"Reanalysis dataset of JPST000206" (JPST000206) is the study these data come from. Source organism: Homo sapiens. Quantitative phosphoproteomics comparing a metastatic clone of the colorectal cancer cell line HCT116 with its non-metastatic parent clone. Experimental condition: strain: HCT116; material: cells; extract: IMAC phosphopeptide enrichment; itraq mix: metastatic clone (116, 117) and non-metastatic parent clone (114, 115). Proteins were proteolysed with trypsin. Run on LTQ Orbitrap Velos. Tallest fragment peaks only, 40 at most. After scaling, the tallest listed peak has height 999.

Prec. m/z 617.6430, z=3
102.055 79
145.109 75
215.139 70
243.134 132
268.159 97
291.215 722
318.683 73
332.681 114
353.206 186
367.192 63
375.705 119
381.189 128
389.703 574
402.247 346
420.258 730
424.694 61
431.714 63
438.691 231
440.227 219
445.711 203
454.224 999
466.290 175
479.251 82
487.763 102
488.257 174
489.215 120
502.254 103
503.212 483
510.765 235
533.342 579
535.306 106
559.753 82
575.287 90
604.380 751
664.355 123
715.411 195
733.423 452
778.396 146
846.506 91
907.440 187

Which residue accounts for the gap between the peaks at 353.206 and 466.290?
For a gap of 113.084, the match is leucine or isoleucine (L/I), with residue mass 113.084.

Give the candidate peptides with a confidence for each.
(+144.10)-AHLS(+79.97)ENELEALEK(+144.10) (high)

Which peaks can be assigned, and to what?
- 102.055: imm(E)
- 145.109: cleaved tag
- 215.139: internal EL-CO
- 243.134: internal EL
- 268.159: b4-H3PO4 2+
- 291.215: y1
- 332.681: b5-H3PO4 2+
- 353.206: b2
- 389.703: b6-H3PO4 2+
- 402.247: y2-H2O
- 420.258: y2
- 438.691: b6 2+
- 454.224: b7-H3PO4 2+
- 466.290: b3
- 503.212: b7 2+
- 510.765: b8-H3PO4 2+
- 533.342: y3
- 535.306: b4-H3PO4
- 559.753: b8 2+
- 575.287: b9-H3PO4 2+
- 604.380: y4
- 664.355: b5-H3PO4
- 715.411: y5-H2O
- 733.423: y5
- 778.396: b6-H3PO4
- 846.506: y6
- 907.440: b7-H3PO4

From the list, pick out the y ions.
y1, y2, y3, y4, y5 and y6.

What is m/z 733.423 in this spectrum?
Peak m/z 733.423 -> y5: the last 5 residues (EALEK), charge 1+.

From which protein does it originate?
RNA-binding protein 10 (RBM10, P98175), residues 794 to 806.